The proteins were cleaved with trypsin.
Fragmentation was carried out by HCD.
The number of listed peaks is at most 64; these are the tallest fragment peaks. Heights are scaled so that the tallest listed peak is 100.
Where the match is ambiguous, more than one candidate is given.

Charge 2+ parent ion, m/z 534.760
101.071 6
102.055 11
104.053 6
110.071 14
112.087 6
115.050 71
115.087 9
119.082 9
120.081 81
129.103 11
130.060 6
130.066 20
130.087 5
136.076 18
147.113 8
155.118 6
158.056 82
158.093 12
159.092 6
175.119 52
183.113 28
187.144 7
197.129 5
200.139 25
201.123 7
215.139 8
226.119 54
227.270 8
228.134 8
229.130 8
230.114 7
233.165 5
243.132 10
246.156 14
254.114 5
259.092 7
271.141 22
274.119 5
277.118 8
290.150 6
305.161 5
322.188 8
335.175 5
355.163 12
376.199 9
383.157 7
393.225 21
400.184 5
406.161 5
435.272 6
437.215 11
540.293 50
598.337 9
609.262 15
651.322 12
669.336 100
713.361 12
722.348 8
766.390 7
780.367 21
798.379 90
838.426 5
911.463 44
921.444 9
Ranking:
  (carb)-NLEEFFAR (probable, 90%)
Chemical formula: C48H69N13O15
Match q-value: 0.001
Neutral mass: 1067.505 Da
Ion assignments: 669.34 is y5, 798.38 is y6, 158.06 is b1, 120.08 is imm. F, 175.12 is y1, 540.29 is y4, 911.46 is y7, 271.14 is b2, 393.23 is y3, 780.37 is y6-H2O, 246.16 is y2, 651.32 is y5-H2O, 158.09 is y1-NH3, 102.06 is imm. E, 243.13 is int. LE, 376.20 is y3-NH3, 277.12 is int. EF, 215.14 is int. LE-CO, 229.13 is y2-NH3, 259.09 is int. EE, 383.16 is b3-NH3, 130.06 is a1, 112.09 is imm. R-NH3, 400.18 is b3, 335.18 is y5(2+), 254.11 is b2-NH3, 406.16 is int. EEF